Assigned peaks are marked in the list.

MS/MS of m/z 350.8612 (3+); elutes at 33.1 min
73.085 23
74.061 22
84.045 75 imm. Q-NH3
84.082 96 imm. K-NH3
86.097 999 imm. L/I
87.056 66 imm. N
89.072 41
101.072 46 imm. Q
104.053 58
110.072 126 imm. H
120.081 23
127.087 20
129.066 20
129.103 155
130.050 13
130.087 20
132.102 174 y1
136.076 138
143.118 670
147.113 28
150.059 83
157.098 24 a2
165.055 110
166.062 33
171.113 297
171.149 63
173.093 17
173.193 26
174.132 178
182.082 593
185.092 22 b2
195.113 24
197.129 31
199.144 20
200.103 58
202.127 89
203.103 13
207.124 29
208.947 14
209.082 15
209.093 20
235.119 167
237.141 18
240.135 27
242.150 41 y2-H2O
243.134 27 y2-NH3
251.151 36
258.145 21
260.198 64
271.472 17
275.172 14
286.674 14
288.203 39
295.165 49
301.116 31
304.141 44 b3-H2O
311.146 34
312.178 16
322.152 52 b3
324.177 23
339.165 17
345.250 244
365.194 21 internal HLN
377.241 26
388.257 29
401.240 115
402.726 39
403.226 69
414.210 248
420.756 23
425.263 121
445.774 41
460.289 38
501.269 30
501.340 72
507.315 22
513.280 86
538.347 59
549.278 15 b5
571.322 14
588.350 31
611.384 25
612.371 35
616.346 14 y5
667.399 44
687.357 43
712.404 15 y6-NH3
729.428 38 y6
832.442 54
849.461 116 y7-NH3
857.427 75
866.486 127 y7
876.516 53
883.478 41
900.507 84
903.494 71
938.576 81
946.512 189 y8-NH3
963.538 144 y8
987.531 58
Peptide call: SPHLNKNQL 99%
Modified residues: none; Formula: C45H75N15O14; Monoisotopic mass: 1049.5618 Da; Precursor mass error: -0.0 ppm; Share of listed intensity explained: 31%; Bond coverage: 6 of 8; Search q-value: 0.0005; Species: Homo sapiens; Residues the ladder does not order: K6-Q8

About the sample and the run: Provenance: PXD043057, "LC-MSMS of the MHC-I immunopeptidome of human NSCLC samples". The sample analysed here came from Homo sapiens. Keep in mind that nobody digested this sample with a protease before measuring it. These spectra were measured on orbitrap.